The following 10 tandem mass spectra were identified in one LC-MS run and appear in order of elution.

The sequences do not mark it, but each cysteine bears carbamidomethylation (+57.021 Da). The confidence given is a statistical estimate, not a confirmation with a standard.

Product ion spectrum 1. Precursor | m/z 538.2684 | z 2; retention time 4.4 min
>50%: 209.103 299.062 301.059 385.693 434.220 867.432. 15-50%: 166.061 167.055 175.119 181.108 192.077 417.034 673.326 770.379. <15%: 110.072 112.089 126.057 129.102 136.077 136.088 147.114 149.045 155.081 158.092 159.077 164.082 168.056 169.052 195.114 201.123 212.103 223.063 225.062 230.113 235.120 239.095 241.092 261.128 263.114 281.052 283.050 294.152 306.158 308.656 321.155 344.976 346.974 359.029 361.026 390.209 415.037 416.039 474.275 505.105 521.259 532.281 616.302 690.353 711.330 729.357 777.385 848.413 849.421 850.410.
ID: AHPPGPEQSR 99%
Chemical formula: C45H70N16O15
Explained intensity: 49%
Protein match: Uncharacterized protein (CHLRE_14g612250v5, A0A2K3CXB9)
Residues: 203-212
Protein's organism: Chlamydomonas reinhardtii
Peak identities: 175.12 (y1), 390.21 (y3), 616.30 (y5), 308.66 (y5^2), 673.33 (y6), 770.38 (y7), 385.69 (y7^2), 867.43 (y8), 434.22 (y8^2), 209.10 (b2), 306.16 (b3), 158.09 (y1-NH3), 849.42 (y8-H2O), 850.41 (y8-NH3), 181.11 (a2), 155.08 (int. PG), 195.11 (int. PP), 235.12 (int. HP), 110.07 (immonium H)

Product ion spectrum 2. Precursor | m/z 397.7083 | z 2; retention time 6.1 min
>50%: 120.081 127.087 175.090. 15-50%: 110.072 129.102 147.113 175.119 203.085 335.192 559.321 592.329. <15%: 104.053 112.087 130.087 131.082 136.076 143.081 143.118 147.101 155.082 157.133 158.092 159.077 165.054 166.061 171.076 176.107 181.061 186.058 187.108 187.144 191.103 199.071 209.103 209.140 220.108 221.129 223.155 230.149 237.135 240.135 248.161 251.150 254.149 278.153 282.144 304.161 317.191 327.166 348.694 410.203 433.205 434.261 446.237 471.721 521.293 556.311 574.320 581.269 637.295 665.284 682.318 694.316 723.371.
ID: AMASVSTK 99%
Chemical formula: C32H59N9O12S
Explained intensity: 39%
Protein match: Uncharacterized protein (CHLRE_09g392282v5, A0A2K3DE97)
Residues: 741-748
Protein's organism: Chlamydomonas reinhardtii
Peak identities: 147.11 (y1), 248.16 (y2), 335.19 (y3), 434.26 (y4), 521.29 (y5), 592.33 (y6), 723.37 (y7), 203.09 (b2), 129.10 (y1-H2O), 130.09 (y1-NH3), 230.15 (y2-H2O), 574.32 (y6-H2O), 175.09 (a2), 104.05 (immonium M)

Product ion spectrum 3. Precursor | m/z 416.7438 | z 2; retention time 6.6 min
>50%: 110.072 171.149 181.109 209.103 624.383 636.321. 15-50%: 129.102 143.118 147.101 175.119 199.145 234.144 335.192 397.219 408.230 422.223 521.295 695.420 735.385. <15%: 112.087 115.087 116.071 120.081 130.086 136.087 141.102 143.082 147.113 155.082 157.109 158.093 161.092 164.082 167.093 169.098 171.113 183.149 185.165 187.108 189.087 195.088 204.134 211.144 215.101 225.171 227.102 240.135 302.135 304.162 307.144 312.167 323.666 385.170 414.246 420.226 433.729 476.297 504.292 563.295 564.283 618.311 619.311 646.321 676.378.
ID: HAPLPAAR 95%
Chemical formula: C37H61N13O9
Explained intensity: 40%
Protein match: Uncharacterized protein (CHLRE_15g636600v5, A0A2K3CWI5)
Residues: 435-442
Protein's organism: Chlamydomonas reinhardtii
Peak identities: 175.12 (y1), 414.25 (y4), 624.38 (y6), 695.42 (y7), 209.10 (b2), 157.11 (y1-H2O), 158.09 (y1-NH3), 397.22 (y4-NH3), 181.11 (a2), 408.23 (p-NH3^2), 240.14 (int. PAA), 110.07 (immonium H), 112.09 (immonium R-NH3)

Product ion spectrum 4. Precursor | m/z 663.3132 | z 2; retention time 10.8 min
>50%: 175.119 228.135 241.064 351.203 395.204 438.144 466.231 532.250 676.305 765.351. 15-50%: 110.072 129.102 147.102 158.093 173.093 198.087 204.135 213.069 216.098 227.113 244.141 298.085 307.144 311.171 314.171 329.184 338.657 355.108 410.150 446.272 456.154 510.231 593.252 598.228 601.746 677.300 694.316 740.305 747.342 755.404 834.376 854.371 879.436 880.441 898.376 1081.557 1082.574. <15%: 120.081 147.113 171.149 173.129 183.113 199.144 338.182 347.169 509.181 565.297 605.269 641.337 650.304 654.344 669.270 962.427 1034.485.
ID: INTVSAAASGM[Oxidation]CK 90%
Chemical formula: C52H92N16O20S2
Explained intensity: 21%
Protein match: Dynein-1-beta heavy chain, flagellar inner arm I1 complex (DHC10, Q9MBF8)
Residues: 3271-3283
Protein's organism: Chlamydomonas reinhardtii
Peak identities: 147.11 (y1), 307.14 (y2), 598.23 (y5), 669.27 (y6), 740.31 (y7), 898.38 (y9), 228.14 (b2), 329.18 (b3), 129.10 (y1-H2O), 605.27 (y6-CH4SO), 676.31 (y7-CH4SO), 747.34 (y8-CH4SO), 834.38 (y9-CH4SO), 311.17 (b3-H2O)

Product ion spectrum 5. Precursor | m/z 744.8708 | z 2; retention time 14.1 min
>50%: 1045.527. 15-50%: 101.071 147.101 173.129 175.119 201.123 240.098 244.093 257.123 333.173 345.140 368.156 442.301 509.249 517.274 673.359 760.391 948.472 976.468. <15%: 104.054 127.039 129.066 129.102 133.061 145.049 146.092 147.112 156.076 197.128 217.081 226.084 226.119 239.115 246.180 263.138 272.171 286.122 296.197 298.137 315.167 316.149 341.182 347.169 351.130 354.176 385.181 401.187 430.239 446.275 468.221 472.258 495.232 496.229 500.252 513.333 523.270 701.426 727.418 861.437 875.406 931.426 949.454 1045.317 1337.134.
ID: VTDQPSTSGVSPSAR 99%
Chemical formula: C60H101N19O25
Explained intensity: 41%
Protein match: DUF4476 domain-containing protein (CHLRE_10g424600v5, A0A2K3D9F4)
Residues: 66-80
Protein's organism: Chlamydomonas reinhardtii
Peak identities: 175.12 (y1), 430.24 (y4), 517.27 (y5), 673.36 (y7), 760.39 (y8), 861.44 (y9), 948.47 (y10), 1045.53 (y11), 523.27 (y11^2), 201.12 (b2), 316.15 (b3), 500.25 (y5-NH3), 298.14 (b3-H2O), 173.13 (a2), 341.18 (int. GVSP), 345.14 (int. TDQ), 101.07 (immonium Q)

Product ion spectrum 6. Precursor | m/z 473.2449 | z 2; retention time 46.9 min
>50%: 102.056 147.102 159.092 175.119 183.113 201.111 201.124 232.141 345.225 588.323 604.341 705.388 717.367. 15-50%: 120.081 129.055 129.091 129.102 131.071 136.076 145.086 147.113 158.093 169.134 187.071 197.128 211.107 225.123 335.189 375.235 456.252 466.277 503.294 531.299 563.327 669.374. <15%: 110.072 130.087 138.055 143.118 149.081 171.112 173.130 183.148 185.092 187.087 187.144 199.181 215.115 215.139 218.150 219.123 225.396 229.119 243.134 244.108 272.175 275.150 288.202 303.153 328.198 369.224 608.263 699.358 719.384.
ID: EVEGWLGR 99%
Chemical formula: C42H64N12O13
Explained intensity: 38%
Protein match: Flagellar associated protein (CHLRE_16g654150v5, A0A2K3CT22)
Residues: 17-24
Protein's organism: Chlamydomonas reinhardtii
Peak identities: 175.12 (y1), 232.14 (y2), 345.23 (y3), 531.30 (y4), 588.32 (y5), 717.37 (y6), 229.12 (b2), 158.09 (y1-NH3), 215.12 (y2-NH3), 328.20 (y3-NH3), 699.36 (y6-H2O), 211.11 (b2-H2O), 102.06 (a1), 201.12 (a2), 159.09 (immonium W)

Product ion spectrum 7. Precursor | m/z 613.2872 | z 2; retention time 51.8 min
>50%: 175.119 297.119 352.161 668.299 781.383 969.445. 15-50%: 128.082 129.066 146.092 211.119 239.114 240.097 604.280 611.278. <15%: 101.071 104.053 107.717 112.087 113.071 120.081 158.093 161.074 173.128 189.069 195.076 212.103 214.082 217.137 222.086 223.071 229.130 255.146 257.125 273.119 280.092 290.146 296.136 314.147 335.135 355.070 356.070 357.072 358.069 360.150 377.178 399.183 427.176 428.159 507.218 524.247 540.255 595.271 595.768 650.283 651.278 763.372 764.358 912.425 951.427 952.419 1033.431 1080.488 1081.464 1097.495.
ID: QQGMLGSFSDR 99%
Chemical formula: C50H80N16O18S
Explained intensity: 74%
Protein match: Tektin (CHLREDRAFT_24358, A8J8F6)
Residues: 159-169
Protein's organism: Chlamydomonas reinhardtii
Peak identities: 175.12 (y1), 290.15 (y2), 377.18 (y3), 524.25 (y4), 611.28 (y5), 668.30 (y6), 781.38 (y7), 912.43 (y8), 969.45 (y9), 1097.50 (y10), 257.13 (b2), 314.15 (b3), 158.09 (y1-NH3), 273.12 (y2-NH3), 360.15 (y3-NH3), 507.22 (y4-NH3), 650.28 (y6-H2O), 651.28 (y6-NH3), 763.37 (y7-H2O), 764.36 (y7-NH3), 951.43 (y9-H2O), 952.42 (y9-NH3), 1080.49 (y10-NH3), 239.11 (b2-H2O), 240.10 (b2-NH3), 296.14 (b3-H2O), 297.12 (b3-NH3), 427.18 (b4-H2O), 428.16 (b4-NH3), 540.26 (b5-H2O), 101.07 (a1), 229.13 (a2), 604.28 (p-H2O^2), 161.07 (int. GM-CO), 189.07 (int. GM), 104.05 (immonium M), 112.09 (immonium R-NH3), 120.08 (immonium F)

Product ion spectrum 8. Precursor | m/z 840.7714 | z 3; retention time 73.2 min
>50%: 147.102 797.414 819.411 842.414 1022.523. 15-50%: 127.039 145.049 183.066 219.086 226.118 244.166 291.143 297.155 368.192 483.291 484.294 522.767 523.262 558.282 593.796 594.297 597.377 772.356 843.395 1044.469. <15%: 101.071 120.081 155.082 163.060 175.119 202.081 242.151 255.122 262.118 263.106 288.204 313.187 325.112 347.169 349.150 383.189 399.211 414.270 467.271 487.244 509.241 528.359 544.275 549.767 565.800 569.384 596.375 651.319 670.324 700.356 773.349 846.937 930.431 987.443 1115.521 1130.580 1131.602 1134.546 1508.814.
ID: HTGGAVAGPAPGAAAALQPQPPAAEQGK 90%
Chemical formula: C109H174N34O35
Explained intensity: 38%
Protein match: Uncharacterized protein (CHLRE_12g486650v5, A0A2K3D2F4)
Residues: 659-686
Protein's organism: Chlamydomonas reinhardtii
Peak identities: 700.36 (y7), 797.41 (y8), 399.21 (y8^2), 1022.52 (y10), 523.26 (b6), 594.30 (b7), 651.32 (b8), 819.41 (b10), 487.24 (b12^2), 522.77 (b13^2), 558.28 (b14^2), 593.80 (b15^2), 226.12 (int. AGP), 242.15 (int. AVA), 297.16 (int. AGPA), 313.19 (int. ALQ), 368.19 (int. PGAAA), 101.07 (immonium Q)

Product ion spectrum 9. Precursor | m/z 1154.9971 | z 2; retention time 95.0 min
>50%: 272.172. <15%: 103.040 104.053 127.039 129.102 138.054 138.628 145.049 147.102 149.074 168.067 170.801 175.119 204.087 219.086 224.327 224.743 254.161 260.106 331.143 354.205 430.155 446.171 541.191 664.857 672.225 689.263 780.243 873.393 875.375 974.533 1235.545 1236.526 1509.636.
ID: MQADNELNGTGSFAPSNMGDPR 90%
Chemical formula: C93H145N29O36S2
Explained intensity: 71%
Protein match: Flagellar associated protein (CHLRE_03g199500v5, A0A2K3DZI2)
Residues: 237-258
Protein's organism: Chlamydomonas reinhardtii
Peak identities: 175.12 (y1), 272.17 (y2), 873.39 (y8), 1235.55 (y12), 260.11 (b2), 331.14 (b3), 446.17 (b4), 689.26 (b6), 254.16 (y2-H2O), 672.23 (b6-NH3), 430.16 (int. ADNE), 104.05 (immonium M)

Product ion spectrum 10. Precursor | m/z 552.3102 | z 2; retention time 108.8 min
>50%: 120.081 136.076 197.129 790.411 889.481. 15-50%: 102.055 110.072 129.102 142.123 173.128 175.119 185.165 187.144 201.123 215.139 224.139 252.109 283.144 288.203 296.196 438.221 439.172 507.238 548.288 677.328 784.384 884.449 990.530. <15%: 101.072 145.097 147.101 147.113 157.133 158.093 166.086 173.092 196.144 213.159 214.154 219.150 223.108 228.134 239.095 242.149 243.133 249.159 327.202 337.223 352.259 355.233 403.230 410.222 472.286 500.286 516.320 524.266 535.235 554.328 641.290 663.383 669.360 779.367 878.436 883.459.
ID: ITVLEMELR 99%
Chemical formula: C48H86N12O15S
Explained intensity: 38%
Peak identities: 175.12 (y1), 288.20 (y2), 548.29 (y4), 677.33 (y5), 790.41 (y6), 889.48 (y7), 990.53 (y8), 215.14 (b2), 158.09 (y1-NH3), 197.13 (b2-H2O), 296.20 (b3-H2O), 669.36 (b6-H2O), 187.14 (a2), 102.06 (immonium E)

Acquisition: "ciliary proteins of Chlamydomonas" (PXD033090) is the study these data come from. The material is from Chlamydomonas reinhardtii. Conditions of this sample: strain: 21gr (CC-1690, mt+); genotype: wild type; material: cilia. Digestion enzyme: trypsin. The peptide ions were fragmented by HCD; the mass spectrometer was Q Exactive HF.